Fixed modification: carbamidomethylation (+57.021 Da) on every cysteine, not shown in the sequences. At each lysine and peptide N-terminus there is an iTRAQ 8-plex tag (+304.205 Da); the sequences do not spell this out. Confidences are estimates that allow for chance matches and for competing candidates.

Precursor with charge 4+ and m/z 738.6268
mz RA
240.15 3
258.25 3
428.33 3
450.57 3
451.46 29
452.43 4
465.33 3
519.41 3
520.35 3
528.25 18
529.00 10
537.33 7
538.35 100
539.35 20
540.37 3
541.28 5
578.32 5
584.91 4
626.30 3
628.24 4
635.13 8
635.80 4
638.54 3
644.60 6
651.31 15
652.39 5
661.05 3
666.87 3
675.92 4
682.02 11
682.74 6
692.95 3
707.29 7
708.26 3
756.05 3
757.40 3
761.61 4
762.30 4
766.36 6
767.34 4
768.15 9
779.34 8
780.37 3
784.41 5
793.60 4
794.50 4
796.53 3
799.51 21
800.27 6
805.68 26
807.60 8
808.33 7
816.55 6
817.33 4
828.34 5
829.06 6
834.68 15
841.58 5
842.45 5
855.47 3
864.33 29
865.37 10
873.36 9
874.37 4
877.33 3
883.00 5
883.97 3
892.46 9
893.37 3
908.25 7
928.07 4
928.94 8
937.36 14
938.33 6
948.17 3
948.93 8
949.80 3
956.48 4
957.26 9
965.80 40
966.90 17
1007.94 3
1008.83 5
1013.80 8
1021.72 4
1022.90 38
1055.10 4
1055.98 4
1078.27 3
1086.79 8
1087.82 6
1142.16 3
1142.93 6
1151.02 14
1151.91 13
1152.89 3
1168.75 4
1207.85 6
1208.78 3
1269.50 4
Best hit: CIESNM[Oxidation]LTDM[Oxidation]TLQGIEQISK (0.99)
Modified residues: oxidation on M6 and oxidation on M10
Monoisotopic mass: 2950.4911 Da
Error: -4.4 ppm
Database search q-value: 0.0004
Peaks accounted for: 451.46 y(1)+, 452.43 y(1)+ isotope, 465.33 b(1)+, 528.25 b(6)++, 538.35 y(2)+, 539.35 y(2)+ isotope, 578.32 b(2)+, 651.31 y(3)+, 652.39 y(3)+ isotope, 707.29 b(3)+, 708.26 b(3)+ isotope, 779.34 y(4)+, 780.37 y(4)+ isotope, 864.33 b(12)-H2O++, 873.36 b(12)++, 892.46 y(13)++, 937.36 b(13)++, 957.26 b(14)-H2O++, 965.80 b(14)++, 1021.72 y(6)+, 1022.90 y(15)++ or b(15)++, 1151.02 b(17)++, 1269.50 b(8)+

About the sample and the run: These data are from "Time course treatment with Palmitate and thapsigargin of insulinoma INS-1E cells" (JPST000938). Origin (species): Rattus rattus. Recorded for this sample: material: INS-1E insulinoma cells; strain: INS-1E. The protease here was trypsin. Spectra from LTQ Orbitrap Velos, fragmentation method CID. The fragment scans are low resolution (about ±0.5 m/z).